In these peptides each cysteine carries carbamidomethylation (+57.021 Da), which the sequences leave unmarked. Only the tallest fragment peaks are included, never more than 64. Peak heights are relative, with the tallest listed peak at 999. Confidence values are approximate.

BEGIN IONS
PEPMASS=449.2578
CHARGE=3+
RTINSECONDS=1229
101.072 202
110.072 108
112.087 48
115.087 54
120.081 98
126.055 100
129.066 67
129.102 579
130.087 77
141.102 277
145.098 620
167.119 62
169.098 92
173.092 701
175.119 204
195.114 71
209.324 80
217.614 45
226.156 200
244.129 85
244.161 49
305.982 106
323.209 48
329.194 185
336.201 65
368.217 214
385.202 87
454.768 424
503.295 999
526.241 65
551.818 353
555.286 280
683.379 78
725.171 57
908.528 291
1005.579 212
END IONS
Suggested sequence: TAAPPPKKPEGPR (firm, 99%)
PTMs: none
Chemical formula: C60H100N18O17
Explained intensity: 75%
Bond coverage: 8 of 12
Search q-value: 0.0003
Protein match: Mitochondrial potassium channel ATP-binding subunit (ABCB8, Q9NUT2)
Ion assignments:
  112.087 immonium R-NH3
  141.102 int(AP-CO)
  145.098 a2
  167.119 int(PP-CO)
  169.098 int(AP)
  173.092 b2
  175.119 y1
  195.114 int(PP)
  226.156 int(PK)
  244.129 b3
  323.209 int(PPK)
  329.194 y3
  368.217 y10(3+)
  454.768 y8(2+)
  503.295 y9(2+)
  551.818 y10(2+)
  555.286 y5
  683.379 y6
  908.528 y8
  1005.579 y9

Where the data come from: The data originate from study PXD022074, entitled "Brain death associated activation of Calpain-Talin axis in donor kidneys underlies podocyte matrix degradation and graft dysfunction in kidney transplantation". The biological material was derived from Homo sapiens. Recorded for this sample: run type: fraction series; material: kidney cortex biopsy, pooled; fraction: gel slice 12. enzyme=trypsin. Source instrument: Q Exactive HF.